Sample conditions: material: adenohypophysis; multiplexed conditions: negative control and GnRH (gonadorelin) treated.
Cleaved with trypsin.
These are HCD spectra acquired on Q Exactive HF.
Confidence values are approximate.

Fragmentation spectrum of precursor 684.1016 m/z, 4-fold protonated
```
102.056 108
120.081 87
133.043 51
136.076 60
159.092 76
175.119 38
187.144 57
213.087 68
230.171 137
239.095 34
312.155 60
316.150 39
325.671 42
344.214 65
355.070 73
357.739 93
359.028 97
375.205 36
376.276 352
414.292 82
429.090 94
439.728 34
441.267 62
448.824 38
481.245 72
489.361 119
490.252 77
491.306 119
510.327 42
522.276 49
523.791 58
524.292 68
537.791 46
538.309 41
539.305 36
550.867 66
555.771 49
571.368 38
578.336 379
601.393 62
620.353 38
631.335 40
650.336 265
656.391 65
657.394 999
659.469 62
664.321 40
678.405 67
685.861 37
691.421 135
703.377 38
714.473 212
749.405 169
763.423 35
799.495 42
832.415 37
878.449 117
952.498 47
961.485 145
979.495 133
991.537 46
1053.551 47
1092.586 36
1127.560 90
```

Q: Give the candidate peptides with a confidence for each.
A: (+229.16)-EYQVETIVDTLC(+57.02)TNM(+15.99)LSDK(+229.16), very high

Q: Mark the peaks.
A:
y3	578.336
y1	376.276
b3	650.336
b4	749.405
b6-H2O	961.485
intact tag	230.171
y4	691.421
b6	979.495
y2	491.306
b5	878.449
imm(E)	102.056
imm(Y)	136.076
imm(C(cam))	133.043
b2	522.276
y7	1053.551
y6	952.498
internal-VDT	316.150
b7	1092.586

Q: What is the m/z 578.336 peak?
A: The identity of the m/z 578.336 peak is y3: the last 3 residues (SDK), charge 1+.